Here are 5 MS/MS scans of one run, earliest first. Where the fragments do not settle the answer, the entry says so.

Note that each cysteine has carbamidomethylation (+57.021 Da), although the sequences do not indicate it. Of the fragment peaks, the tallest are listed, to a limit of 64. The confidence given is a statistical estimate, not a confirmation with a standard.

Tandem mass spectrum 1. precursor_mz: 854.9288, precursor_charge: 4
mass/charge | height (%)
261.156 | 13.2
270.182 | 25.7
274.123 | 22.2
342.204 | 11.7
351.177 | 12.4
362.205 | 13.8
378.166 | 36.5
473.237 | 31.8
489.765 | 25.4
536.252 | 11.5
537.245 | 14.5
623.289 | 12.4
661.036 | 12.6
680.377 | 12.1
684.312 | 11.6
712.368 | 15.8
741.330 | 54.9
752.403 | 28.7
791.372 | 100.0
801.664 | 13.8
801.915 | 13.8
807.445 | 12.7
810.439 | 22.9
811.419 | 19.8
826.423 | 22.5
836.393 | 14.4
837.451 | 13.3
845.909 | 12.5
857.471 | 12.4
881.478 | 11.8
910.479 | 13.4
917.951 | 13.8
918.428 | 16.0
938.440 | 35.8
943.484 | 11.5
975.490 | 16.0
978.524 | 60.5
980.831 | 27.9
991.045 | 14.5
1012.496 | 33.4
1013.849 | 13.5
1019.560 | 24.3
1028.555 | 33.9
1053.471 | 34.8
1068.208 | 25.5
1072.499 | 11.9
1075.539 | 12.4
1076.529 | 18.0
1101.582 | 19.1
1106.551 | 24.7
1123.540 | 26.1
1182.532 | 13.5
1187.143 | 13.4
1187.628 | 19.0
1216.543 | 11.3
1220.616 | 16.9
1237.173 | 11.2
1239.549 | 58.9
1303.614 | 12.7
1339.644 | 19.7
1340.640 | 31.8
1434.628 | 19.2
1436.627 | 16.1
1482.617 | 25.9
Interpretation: VDYVNCGHVTAYGPGLTHGVVNKPATFTVNTK (0.90)
Molecular formula: C152H234N42O46S; Calculated mass: 3415.6983 Da; Bond coverage: 13 of 31
Marked peaks:
m/z 978.52: y9
m/z 378.17: b3
m/z 980.83: y28^3
m/z 1068.21: y30^3
m/z 489.77: y9^2
m/z 1106.55: y31^3
m/z 1019.56: y20^2
m/z 810.44: y7
m/z 1436.63: b13
m/z 991.05: y19^2
m/z 362.21: y3
m/z 1013.85: y29^3
m/z 1187.14: y23^2
m/z 661.04: y19^3
m/z 857.47: y16^2
m/z 881.48: y8
m/z 1216.54: b11

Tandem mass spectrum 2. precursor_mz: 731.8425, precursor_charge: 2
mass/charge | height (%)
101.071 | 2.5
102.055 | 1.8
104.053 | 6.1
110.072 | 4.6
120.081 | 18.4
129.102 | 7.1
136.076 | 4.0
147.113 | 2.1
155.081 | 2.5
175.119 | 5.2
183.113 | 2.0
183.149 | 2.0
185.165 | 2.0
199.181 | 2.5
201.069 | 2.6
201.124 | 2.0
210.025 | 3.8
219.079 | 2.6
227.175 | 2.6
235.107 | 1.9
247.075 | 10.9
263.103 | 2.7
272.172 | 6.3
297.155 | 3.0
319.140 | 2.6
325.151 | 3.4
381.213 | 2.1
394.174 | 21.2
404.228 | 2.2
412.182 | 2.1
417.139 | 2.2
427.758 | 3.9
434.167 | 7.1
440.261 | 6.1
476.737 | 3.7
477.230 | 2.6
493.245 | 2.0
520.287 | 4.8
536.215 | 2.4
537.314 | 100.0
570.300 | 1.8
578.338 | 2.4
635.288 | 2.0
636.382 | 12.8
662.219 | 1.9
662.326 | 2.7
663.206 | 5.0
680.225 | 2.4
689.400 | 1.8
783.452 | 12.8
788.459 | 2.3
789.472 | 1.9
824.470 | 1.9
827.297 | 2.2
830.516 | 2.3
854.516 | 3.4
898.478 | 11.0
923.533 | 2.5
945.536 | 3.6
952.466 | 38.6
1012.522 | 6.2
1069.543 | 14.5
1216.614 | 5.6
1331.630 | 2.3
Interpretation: MDFGNDFVPPAPR (0.99)
Molecular formula: C66H95N17O19S; Calculated mass: 1461.6711 Da; Bond coverage: 11 of 12
Marked peaks:
m/z 537.31: y5
m/z 120.08: immonium F
m/z 1069.54: y10
m/z 636.38: y6
m/z 783.45: y7
m/z 898.48: y8
m/z 247.08: b2
m/z 434.17: int. DFGN
m/z 272.17: y2
m/z 1012.52: y9
m/z 440.26: y4
m/z 104.05: immonium M
m/z 1216.61: y11
m/z 175.12: y1
m/z 663.21: b6-NH3
m/z 520.29: y5-NH3
m/z 263.10: int. DF
m/z 319.14: int. FGN
m/z 219.08: a2
m/z 1331.63: y12
m/z 827.30: b7
m/z 235.11: int. DF-CO
m/z 662.22: b6-H2O

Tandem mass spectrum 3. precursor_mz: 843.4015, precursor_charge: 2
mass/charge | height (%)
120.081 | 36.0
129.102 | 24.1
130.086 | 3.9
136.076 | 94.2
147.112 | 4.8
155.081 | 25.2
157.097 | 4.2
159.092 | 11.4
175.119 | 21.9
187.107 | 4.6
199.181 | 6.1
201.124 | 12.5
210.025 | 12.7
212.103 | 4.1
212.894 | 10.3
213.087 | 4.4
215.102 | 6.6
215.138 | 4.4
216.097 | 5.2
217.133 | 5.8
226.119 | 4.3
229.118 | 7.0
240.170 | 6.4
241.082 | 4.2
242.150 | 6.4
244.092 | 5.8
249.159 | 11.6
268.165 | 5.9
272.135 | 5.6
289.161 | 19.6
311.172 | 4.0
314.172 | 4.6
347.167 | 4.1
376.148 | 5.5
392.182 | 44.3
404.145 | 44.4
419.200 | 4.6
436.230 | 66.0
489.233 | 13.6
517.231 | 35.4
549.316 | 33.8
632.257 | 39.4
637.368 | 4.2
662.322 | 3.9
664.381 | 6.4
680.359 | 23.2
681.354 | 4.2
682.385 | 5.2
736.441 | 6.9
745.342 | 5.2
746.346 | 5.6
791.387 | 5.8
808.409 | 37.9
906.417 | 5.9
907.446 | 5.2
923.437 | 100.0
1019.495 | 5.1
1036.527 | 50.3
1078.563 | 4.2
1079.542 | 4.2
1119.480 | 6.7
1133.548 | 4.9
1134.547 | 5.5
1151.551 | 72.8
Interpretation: QEYLDIDQMIFNR isolated at M+1 (0.70); or Q[Deamidated]EYLDIDQMIFNR (0.20)
Marked peaks for the first candidate:
m/z 923.44: y7
m/z 136.08: immonium Y
m/z 1151.55: y9
m/z 436.23: y3
m/z 1036.53: y8
m/z 404.15: b3-NH3
m/z 392.18: int. YLD
m/z 632.26: b5-NH3
m/z 808.41: y6
m/z 120.08: immonium F
m/z 517.23: b4-NH3
m/z 549.32: y4
m/z 680.36: y5
m/z 175.12: y1
m/z 289.16: y2
m/z 201.12: int. LD-CO
m/z 229.12: int. LD
m/z 1119.48: b9-NH3
m/z 906.42: y7-NH3
m/z 244.09: int. DQ
m/z 791.39: y6-NH3
m/z 272.14: y2-NH3
m/z 746.35: b6-NH3 13C
m/z 1134.55: y9-H2O 13C
m/z 216.10: int. DQ-CO
m/z 745.34: b6-NH3
m/z 1019.50: y8-NH3
m/z 1133.55: y9-H2O
m/z 419.20: y3-NH3
m/z 241.08: b2-NH3

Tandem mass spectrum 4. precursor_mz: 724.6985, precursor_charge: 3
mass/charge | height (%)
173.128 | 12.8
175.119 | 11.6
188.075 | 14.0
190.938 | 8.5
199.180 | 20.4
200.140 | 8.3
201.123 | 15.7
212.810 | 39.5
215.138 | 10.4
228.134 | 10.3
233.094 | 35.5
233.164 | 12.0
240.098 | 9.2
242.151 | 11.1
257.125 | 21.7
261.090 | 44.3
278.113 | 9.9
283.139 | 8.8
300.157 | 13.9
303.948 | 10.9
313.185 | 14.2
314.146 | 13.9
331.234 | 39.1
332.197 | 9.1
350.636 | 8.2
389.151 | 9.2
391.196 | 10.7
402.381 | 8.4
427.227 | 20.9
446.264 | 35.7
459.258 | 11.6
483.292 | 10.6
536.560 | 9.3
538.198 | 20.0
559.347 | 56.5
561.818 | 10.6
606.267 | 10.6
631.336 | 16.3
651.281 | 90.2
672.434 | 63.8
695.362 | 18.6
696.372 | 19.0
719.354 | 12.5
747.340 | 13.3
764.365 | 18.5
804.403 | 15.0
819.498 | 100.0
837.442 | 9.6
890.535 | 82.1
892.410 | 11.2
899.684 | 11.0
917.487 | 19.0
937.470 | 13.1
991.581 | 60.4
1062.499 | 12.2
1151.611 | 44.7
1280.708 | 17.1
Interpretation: MEYNLIQQCTAFLLDALK isolated at M+1 (0.85); or another sequence or form (0.15)
Molecular formula: C97H155N23O29S2; Calculated mass: 2170.0802 Da; Bond coverage: 12 of 17
Marked peaks:
m/z 819.50: y7
m/z 651.28: b5
m/z 890.54: y8
m/z 672.43: y6
m/z 991.58: y9
m/z 559.35: y5
m/z 1151.61: y10
m/z 261.09: b2
m/z 331.23: y3
m/z 446.26: y4
m/z 233.09: a2
m/z 257.13: int. QQ
m/z 538.20: b4
m/z 695.36: y12-H2O^2
m/z 764.37: b6
m/z 631.34: y11-H2O^2
m/z 300.16: int. LDA
m/z 747.34: b6-NH3
m/z 242.15: int. IQ
m/z 391.20: int. YNL
m/z 483.29: int. LIQQ
m/z 228.13: int. NL
m/z 278.11: int. YN
m/z 332.20: int. AFL
m/z 200.14: int. NL-CO

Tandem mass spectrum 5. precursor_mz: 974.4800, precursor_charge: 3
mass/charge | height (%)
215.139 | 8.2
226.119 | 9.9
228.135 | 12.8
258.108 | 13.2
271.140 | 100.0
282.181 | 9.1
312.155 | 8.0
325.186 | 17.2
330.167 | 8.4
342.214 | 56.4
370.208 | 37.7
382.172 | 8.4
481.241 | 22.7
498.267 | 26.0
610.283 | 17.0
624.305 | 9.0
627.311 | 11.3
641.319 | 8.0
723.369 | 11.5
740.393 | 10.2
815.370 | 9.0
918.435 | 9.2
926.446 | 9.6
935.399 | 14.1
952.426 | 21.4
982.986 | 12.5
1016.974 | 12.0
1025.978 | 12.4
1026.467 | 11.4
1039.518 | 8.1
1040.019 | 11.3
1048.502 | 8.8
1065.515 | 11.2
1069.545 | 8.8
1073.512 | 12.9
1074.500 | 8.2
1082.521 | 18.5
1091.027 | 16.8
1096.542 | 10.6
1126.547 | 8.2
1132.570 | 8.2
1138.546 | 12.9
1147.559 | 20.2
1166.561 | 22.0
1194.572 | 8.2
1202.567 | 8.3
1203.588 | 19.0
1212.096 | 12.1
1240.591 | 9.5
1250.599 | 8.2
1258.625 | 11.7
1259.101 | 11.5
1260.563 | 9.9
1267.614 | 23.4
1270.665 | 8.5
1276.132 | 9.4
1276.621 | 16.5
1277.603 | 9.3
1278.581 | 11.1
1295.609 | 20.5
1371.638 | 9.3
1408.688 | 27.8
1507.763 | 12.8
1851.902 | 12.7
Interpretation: VGNVQELSELSEQVLETLHDAMHETL (0.90)
Molecular formula: C124H201N33O46S; Calculated mass: 2920.4124 Da; Bond coverage: 7 of 25
Marked peaks:
m/z 271.14: b3
m/z 342.21: a4
m/z 370.21: b4
m/z 498.27: b5
m/z 1267.61: b12-H2O
m/z 481.24: b5-NH3
m/z 1203.59: b22-NH3^2
m/z 1082.52: y19-H2O^2
m/z 610.28: b6-NH3
m/z 1276.62: y22^2
m/z 935.40: y8-H2O
m/z 258.11: int. QE
m/z 228.14: int. VQ
m/z 1212.10: b22^2
m/z 723.37: b7-NH3
m/z 627.31: b6
m/z 1278.58: y11-H2O
m/z 740.39: b7
m/z 918.44: y16-NH3^2
m/z 1069.55: b10
m/z 330.17: int. ELS
m/z 215.14: y2-H2O
m/z 312.16: int. ELS-H2O

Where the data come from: The sample is from Homo sapiens. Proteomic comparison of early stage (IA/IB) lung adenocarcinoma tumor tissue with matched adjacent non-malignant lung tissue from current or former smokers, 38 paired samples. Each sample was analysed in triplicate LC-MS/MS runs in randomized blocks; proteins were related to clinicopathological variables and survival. Sample details: material: lung tissue; clinical group: adjacent non-malignant lung tissue; method: nanoLC-MS/MS, Q Exactive Plus, data-dependent, label-free. Tandem mass spectra were obtained by HCD.